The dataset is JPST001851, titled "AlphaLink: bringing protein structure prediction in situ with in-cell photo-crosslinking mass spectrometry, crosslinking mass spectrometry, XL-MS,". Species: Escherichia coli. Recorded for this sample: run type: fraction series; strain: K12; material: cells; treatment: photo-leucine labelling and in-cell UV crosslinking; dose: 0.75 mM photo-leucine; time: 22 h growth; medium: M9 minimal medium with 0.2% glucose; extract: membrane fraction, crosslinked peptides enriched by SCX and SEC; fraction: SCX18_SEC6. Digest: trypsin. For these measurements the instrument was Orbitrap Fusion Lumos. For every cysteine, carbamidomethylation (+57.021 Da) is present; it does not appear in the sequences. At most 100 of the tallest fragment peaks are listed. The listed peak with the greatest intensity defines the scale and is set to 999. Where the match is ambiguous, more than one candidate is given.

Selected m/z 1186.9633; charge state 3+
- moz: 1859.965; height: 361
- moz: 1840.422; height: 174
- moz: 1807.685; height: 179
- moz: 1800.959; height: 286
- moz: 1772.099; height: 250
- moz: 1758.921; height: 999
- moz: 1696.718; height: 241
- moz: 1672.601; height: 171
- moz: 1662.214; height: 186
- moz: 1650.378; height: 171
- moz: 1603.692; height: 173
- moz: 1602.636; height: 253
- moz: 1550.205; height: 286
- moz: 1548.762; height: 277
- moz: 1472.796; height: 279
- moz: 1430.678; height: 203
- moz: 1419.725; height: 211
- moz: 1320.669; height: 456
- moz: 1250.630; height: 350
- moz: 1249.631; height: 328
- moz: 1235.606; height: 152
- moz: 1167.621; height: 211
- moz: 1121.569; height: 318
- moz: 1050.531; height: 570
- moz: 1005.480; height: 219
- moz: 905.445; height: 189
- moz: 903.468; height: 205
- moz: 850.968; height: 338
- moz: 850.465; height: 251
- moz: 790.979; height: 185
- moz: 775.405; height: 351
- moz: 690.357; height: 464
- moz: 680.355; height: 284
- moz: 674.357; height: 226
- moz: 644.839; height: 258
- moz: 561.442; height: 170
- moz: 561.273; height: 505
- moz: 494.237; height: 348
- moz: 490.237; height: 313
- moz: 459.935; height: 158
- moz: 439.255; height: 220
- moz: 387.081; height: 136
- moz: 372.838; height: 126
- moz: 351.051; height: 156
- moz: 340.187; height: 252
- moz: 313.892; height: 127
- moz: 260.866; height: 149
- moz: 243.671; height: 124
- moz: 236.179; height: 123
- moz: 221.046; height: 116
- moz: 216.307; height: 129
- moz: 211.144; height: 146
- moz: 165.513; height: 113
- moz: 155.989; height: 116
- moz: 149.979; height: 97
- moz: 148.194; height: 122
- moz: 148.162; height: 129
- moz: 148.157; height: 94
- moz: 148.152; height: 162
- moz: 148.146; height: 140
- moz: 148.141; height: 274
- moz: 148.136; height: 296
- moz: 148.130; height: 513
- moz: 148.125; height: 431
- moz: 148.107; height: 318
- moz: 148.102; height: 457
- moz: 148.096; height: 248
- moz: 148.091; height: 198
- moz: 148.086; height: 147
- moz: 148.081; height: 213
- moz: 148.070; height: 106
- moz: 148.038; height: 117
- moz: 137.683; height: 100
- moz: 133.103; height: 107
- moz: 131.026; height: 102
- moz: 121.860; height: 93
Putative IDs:
  DQLHPVPAM[Oxidation]LLGALNLTPIEVAQAFQTIASGGNR, probability 99%
Calculated monoisotopic mass: 3557.8664 Da
Cleavages seen: 19 of 33
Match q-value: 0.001
Order not shown by the fragments: D1-H4, P5-V6, P7-M9, L10-G12, N15-L16, P18-I19, S30-R34
Fragment assignments: 211.144 [internal PI], 340.187 [internal PIE], 439.255 [internal PIEV], 490.237 [y5], 494.237 [b4], 561.273 [y6], 644.839 [b12^2+], 674.357 [y7], 680.355 [b13^2+], 690.357 [b6], 775.405 [y8], 850.465 [b16^2+], 850.968 [b16^2+ isotope], 903.468 [y9], 1005.480 [b9], 1050.531 [y10], 1121.569 [y11], 1249.631 [y12], 1250.630 [y12 isotope], 1320.669 [y13], 1419.725 [y14], 1472.796 [b14], 1548.762 [y15], 1758.921 [y17], 1800.959 [b17], 1859.965 [y18]